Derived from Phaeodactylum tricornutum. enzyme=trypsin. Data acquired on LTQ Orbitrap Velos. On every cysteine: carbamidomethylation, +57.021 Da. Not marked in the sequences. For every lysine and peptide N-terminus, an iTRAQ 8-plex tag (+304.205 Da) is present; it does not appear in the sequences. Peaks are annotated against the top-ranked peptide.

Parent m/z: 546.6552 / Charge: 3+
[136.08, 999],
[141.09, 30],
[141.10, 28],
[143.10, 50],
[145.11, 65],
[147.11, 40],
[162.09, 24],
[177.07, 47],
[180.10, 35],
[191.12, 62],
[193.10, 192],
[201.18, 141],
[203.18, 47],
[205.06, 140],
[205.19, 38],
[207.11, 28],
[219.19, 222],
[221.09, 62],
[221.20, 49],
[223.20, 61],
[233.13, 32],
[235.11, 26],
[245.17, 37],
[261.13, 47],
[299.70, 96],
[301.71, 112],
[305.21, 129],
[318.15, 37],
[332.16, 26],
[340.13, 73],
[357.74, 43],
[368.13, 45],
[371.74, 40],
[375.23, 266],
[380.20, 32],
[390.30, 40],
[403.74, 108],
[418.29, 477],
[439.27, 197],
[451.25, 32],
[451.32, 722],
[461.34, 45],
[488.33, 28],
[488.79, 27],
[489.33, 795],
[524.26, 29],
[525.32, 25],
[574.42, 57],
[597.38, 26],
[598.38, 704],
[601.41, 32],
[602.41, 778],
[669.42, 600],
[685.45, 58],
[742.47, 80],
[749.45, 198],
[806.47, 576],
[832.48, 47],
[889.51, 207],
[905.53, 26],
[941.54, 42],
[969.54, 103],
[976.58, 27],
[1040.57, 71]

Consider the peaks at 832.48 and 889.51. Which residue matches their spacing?
gap=57.03; residue=glycine (G); residue mass=57.02

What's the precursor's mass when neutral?
Result 1636.944 Da; calc: (m/z − 1.00728) × 3.

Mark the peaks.
451.32 (y1 +K) | 598.38 (y2 +F) | 299.70 (y2 2+) | 669.42 (y3 +A) | 832.48 (y4 +Y) | 889.51 (y5 +G) | 418.29 (b1 +I) | 489.33 (b2 +A) | 602.41 (b3 +L) | 749.45 (b4 +M[Oxidation]) | 806.47 (b5 +G) | 969.54 (b6 +Y) | 1040.57 (b7 +A) | 685.45 (b4-CH4SO) | 742.47 (b5-CH4SO) | 905.53 (b6-CH4SO) | 976.58 (b7-CH4SO) | 390.30 (a1) | 461.34 (a2) | 574.42 (a3) | 941.54 (a6) | 525.32 (p-CH4SO 3+) | 177.07 (M[Oxidation]G-CO internal) | 193.10 (GY-CO internal) | 205.06 (M[Oxidation]G internal) | 207.11 (YA-CO internal) | 221.09 (GY internal) | 233.13 (LM[Oxidation]-CO internal) | 235.11 (YA internal) | 261.13 (LM[Oxidation] internal) | 318.15 (LM[Oxidation]G internal) | 332.16 (ALM[Oxidation] internal) | 368.13 (M[Oxidation]GY internal) | 136.08 (immonium Y) | 305.21 (intact tag)

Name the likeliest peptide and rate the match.
IALM[Oxidation]GYAFK (prob. 0.99)

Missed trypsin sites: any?
Zero.

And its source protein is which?
UDP-glucose 6-dehydrogenase (PTTT1_LOCUS43523, A0A8J9SGH1), residues 301 to 309.